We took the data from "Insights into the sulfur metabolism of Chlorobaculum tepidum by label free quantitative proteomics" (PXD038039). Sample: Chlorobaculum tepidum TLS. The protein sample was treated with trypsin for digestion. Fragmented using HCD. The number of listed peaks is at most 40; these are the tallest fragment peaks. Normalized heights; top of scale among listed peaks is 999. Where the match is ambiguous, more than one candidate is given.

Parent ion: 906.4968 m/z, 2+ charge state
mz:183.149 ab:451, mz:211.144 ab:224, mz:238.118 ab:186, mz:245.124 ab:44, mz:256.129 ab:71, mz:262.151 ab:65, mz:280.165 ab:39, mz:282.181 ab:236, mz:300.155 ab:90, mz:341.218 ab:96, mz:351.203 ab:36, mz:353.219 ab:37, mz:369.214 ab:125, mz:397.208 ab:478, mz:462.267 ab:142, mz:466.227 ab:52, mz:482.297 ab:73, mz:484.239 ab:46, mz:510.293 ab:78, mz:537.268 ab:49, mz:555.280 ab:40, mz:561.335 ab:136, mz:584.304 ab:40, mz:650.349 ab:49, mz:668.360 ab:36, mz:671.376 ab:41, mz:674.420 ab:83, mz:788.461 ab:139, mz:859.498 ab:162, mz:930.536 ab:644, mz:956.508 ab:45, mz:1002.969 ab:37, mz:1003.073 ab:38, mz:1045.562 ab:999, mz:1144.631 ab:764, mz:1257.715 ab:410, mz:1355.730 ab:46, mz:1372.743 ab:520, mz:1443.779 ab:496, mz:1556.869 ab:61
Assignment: ASPIADLVDAANIVSLSR
Confidence: very strong, 99%
Chemical formula: C78H134N22O27
Error: +0.1 ppm
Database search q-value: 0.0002
Source protein: Ribonuclease Y (rny, Q8KEF5)
Residues: 416-433
Protein's organism: Chlorobaculum tepidum
Order taken from the database: A1-P3, S15-L16, S17-R18
Matched peaks: 183.149 = PI-CO internal | 211.144 = PI internal | 238.118 = b3-H2O | 245.124 = y2-NH3 | 256.129 = b3 | 262.151 = y2 | 282.181 = PIA internal | 300.155 = IAD internal | 341.218 = a4 | 351.203 = b4-H2O | 369.214 = b4 | 397.208 = PIAD internal | 462.267 = y4 | 510.293 = PIADL internal | 537.268 = b6-H2O | 555.280 = b6 | 561.335 = y5 | 650.349 = b7-H2O | 668.360 = b7 | 674.420 = y6 | 788.461 = y7 | 859.498 = y8 | 930.536 = y9 | 1045.562 = y10 | 1144.631 = y11 | 1257.715 = y12 | 1372.743 = y13 | 1443.779 = y14 | 1556.869 = y15